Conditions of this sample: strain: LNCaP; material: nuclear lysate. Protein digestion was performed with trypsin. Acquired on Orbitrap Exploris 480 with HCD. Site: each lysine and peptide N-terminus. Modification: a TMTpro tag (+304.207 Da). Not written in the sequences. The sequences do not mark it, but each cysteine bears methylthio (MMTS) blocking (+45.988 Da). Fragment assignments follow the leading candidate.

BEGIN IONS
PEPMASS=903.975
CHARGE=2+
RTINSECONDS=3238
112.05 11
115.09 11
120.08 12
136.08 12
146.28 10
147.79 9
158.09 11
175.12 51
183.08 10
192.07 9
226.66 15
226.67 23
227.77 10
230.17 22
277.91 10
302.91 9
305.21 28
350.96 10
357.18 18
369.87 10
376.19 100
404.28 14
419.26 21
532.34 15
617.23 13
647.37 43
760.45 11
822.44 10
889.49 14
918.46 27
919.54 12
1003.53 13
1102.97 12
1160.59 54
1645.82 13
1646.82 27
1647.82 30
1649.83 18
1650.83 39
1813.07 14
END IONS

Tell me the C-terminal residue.
Arginine, i.e. R.

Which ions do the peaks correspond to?
y1 +R 175.12; y3 +SN 376.19; y8 918.46; y10 +LE 1160.59; b1 +N 419.26; b2 +L 532.34; b3 +D 647.37; b4 +L 760.45; b5 +E 889.49; b6 +N 1003.53; y1-NH3 158.09; internal-LEN 357.18; whole tag 305.21

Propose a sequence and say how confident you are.
NLDLENLVTDSNR
Probability: 99%

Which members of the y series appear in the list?
y1, y3, y8 and y10.